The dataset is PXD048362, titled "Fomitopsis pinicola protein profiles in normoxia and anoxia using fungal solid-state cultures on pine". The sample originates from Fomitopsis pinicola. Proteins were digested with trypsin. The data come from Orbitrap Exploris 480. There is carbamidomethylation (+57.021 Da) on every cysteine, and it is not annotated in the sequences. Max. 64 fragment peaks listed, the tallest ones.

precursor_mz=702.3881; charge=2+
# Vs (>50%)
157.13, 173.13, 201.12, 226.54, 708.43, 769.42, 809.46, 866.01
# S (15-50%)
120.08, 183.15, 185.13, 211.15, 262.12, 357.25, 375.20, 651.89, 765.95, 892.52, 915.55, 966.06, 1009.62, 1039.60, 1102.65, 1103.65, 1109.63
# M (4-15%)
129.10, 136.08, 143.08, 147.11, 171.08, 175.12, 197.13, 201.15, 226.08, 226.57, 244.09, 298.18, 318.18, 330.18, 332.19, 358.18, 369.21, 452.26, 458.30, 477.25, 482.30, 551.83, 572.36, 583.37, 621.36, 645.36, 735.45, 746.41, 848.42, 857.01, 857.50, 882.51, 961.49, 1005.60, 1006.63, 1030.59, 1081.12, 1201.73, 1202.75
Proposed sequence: FNLFLPPSAVNGK
Reliability: 90%
Modified residues: none
Precursor error: +0.5 ppm
Intensity explained: 14%
From protein: S-formylglutathione hydrolase (FOMPIDRAFT_150175, S8EG24)
Protein positions: 34-46
Neutral mass: 1402.762 Da
Assigned peaks: {"y1": 147.11, "y3": 318.18, "y8": 769.42, "y9": 882.51, "b2": 262.12, "b3": 375.20, "y1-18": 129.10, "b3-17": 358.18, "immonium F": 120.08}
Likely co-fragmented peptide: TVVPISALYTPLK, charge 2, m/z 701.42; its peaks: b2 201.12, y3 357.25, y4 458.30, y5 621.36, y8 892.52, y9 1005.60, y10 1102.65